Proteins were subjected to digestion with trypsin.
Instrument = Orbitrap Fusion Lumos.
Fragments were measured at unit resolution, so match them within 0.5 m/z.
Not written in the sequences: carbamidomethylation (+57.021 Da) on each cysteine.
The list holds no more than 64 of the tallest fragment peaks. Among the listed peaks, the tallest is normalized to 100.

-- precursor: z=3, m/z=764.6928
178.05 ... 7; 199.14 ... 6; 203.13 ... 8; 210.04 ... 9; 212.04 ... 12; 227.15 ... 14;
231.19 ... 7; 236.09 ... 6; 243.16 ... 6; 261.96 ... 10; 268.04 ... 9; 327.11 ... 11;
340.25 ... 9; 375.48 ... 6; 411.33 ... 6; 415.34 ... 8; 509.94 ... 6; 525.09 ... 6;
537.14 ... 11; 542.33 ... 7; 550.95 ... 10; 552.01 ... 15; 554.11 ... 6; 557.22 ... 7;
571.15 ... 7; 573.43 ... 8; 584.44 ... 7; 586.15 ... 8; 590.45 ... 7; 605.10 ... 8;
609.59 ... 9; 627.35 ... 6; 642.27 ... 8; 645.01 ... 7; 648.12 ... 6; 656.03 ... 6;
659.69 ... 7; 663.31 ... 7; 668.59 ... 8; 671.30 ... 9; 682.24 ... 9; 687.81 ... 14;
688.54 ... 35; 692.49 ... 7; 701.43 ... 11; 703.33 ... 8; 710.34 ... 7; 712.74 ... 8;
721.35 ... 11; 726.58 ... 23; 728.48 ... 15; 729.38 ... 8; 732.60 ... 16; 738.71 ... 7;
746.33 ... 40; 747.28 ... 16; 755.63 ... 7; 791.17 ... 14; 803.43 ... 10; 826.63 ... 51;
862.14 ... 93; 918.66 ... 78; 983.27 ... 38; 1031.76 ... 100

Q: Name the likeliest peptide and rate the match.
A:
  TEPEIAAEYADLADDDLRER: 99%

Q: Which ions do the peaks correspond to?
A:
* 573.43 = y4
* 688.54 = y5
* 552.01 = y9^2
* 609.59 = y10^2
* 645.01 = y11^2
* 726.58 = y12^2
* 791.17 = y13^2
* 826.63 = y14^2
* 862.14 = y15^2
* 983.27 = y17^2
* 1031.76 = y18^2
* 231.19 = b2
* 687.81 = b13^2
* 203.13 = a2
* 918.66 = y7 or y16^2

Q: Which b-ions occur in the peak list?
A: b2 and b13.

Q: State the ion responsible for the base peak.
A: Assignment for m/z 1031.76: y18^2, i.e. the last 18 residues (PEIAAEYADLADDDLRER), charge 2+.

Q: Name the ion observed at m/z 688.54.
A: m/z 688.54 = y5; the last 5 residues (DLRER), charge 1+.